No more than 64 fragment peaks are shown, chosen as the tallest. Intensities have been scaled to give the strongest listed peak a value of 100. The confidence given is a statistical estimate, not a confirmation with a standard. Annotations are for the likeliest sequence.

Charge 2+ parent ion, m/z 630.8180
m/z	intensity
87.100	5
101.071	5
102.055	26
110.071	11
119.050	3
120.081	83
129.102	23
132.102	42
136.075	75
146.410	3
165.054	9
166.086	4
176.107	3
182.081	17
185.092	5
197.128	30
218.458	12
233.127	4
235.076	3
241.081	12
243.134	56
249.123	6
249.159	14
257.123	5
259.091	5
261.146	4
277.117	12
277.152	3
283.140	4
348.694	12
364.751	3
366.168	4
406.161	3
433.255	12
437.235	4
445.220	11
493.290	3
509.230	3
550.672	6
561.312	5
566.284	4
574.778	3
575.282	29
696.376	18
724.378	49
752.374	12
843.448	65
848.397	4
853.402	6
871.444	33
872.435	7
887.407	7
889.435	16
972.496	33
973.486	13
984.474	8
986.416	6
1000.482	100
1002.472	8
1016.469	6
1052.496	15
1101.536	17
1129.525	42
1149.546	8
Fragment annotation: 101.07: immonium Q | 102.06: immonium E | 120.08: immonium F | 132.10: y1 | 136.08: immonium Y | 241.08: int. EE-H2O | 243.13: y2-H2O | 249.12: int. FE-CO | 249.16: a2 | 259.09: int. EE | 261.15: y2 | 277.12: int. FE | 277.15: b2 | 406.16: int. FEE | 433.26: b3 | 561.31: b4 | 696.38: a5 | 724.38: b5 | 843.45: a6 | 871.44: b6 | 972.50: a7 | 984.47: y7 | 1000.48: b7 | 1101.54: a8 | 1129.53: b8
Proposed peptide: LYRQYFEEI, 0.99
Modifications: none
Formula: C60H85N13O17
Calculated mass: 1259.6186 Da
Explained intensity: 69%
Cleavages seen: 7 of 8
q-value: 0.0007
From protein: Nuclear receptor coactivator 5 (NCOA5, Q9HCD5)
Precursor neutral mass: 1259.621 Da
Order taken from the database: L1-Y2

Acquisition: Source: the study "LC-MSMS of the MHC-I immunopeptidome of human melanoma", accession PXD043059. Biological source: Homo sapiens. Experimental condition: extract: MHC class I immunoprecipitated peptides. A protease was not used on the sample before the peptides were measured. Mass spectrometer: orbitrap.